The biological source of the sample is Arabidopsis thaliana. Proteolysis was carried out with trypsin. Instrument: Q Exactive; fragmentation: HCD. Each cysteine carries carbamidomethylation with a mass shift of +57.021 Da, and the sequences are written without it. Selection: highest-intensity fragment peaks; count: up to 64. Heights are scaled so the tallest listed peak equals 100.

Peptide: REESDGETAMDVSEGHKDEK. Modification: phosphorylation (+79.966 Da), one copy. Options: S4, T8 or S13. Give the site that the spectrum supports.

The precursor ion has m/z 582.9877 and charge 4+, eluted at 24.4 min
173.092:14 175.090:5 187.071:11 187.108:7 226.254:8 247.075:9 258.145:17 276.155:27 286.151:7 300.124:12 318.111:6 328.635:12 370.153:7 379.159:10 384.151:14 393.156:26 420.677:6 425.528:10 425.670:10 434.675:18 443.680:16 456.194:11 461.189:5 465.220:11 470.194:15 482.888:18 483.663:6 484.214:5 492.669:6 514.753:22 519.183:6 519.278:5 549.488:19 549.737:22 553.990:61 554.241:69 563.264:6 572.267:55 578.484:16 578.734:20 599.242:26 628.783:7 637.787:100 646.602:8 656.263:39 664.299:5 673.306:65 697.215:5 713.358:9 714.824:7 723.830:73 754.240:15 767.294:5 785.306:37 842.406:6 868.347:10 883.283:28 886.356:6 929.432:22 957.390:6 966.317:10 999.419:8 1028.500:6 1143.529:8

Position of the modification: S4. Written out: REES[Phospho]DGETAMDVSEGHKDEK. y13³⁺ at 482.888, y13²⁺ at 723.830 and b7 at 883.283 can be matched with the modification on S4, but not with it on T8. The observation of y11²⁺ at 637.787, y12²⁺ at 673.306 and y13²⁺ at 723.830 is consistent with S4 and inconsistent with S13.

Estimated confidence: 99%
Annotation:
int(TA)	173.092
int(GE)	187.071
int(VS)	187.108
int(MD)	247.075
y2-H2O	258.145
y2	276.155
b2	286.151
b5-H3PO4²⁺	300.124
int(AMD)	318.111
b6-H3PO4²⁺	328.635
b7-H3PO4²⁺	393.156
y11³⁺	425.528
b8-H3PO4²⁺	443.680
y8²⁺	465.220
y13³⁺	482.888
b8-H2O²⁺	483.663
b4-H3PO4	484.214
b8²⁺	492.669
y9²⁺	514.753
b9-H2O²⁺	519.183
y4	519.278
y10-H2O²⁺	563.264
y10²⁺	572.267
precursor-H2O⁴⁺	578.484
precursor-NH3⁴⁺	578.734
b5-H3PO4	599.242
y11-H2O²⁺	628.783
y11²⁺	637.787
b6-H3PO4	656.263
y12-H2O²⁺	664.299
y12²⁺	673.306
b5	697.215
y6	713.358
y13-H2O²⁺	714.824
y13²⁺	723.830
b6	754.240
b7-H3PO4	785.306
y7	842.406
b7	883.283
b8-H3PO4	886.356
y8	929.432
b9-H3PO4	957.390
b8-H2O	966.317
y9	1028.500
y10	1143.529